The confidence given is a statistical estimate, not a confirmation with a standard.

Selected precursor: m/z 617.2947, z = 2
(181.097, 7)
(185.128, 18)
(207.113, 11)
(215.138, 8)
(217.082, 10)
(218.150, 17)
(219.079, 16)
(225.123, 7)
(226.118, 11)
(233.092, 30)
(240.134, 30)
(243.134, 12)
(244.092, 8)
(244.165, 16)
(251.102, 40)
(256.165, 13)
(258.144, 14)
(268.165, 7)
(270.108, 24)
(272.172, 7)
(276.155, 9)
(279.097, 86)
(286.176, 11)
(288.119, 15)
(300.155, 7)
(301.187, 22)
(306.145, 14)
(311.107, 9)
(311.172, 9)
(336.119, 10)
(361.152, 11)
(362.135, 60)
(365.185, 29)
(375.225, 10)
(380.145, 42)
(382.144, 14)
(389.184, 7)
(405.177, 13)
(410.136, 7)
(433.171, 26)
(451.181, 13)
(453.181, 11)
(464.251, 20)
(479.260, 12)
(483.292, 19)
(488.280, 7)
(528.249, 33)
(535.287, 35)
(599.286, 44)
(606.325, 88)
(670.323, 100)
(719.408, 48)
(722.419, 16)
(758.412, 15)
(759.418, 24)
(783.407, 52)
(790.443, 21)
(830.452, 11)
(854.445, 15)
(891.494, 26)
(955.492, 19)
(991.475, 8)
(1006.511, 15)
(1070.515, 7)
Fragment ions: 218.150 -> y2; 365.185 -> y3; 528.249 -> y4; 599.286 -> y5; 670.323 -> y6; 783.407 -> y7; 854.445 -> y8; 955.492 -> y9; 1070.515 -> y10; 279.097 -> b2; 380.145 -> b3; 451.181 -> b4; 301.187 -> y3-64; 464.251 -> y4-64; 535.287 -> y5-64; 606.325 -> y6-64; 719.408 -> y7-64; 790.443 -> y8-64; 891.494 -> y9-64; 362.135 -> b3-18; 433.171 -> b4-18; 251.102 -> a2; 185.128 -> AI internal; 217.082 -> DT internal; 219.079 -> M(+15.99)A internal; 256.165 -> AIA internal; 268.165 -> TAI-18 internal; 270.108 -> DTA-18 internal; 286.176 -> TAI internal; 288.119 -> DTA internal; 306.145 -> AAY internal; 311.107 -> YM(+15.99) internal; 382.144 -> AYM(+15.99) internal; 453.181 -> AAYM(+15.99) internal
Candidates: {"YDTAIAAYM(+15.99)AK": "99%"}
Mods: oxidation on M9
Molecular formula: C55H84N12O18S
Protein match: Bifunctional purine biosynthesis protein PurH (purH, Q8KFK6)
Taxon: Chlorobaculum tepidum
Order not shown by the fragments: A10-K11

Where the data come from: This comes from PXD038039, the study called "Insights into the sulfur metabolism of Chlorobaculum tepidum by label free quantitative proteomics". Taxonomy: Chlorobaculum tepidum TLS. Sample details: material: whole cell lysate; time: 20 hours post incubation. Digested with trypsin. How were the ions fragmented? By HCD.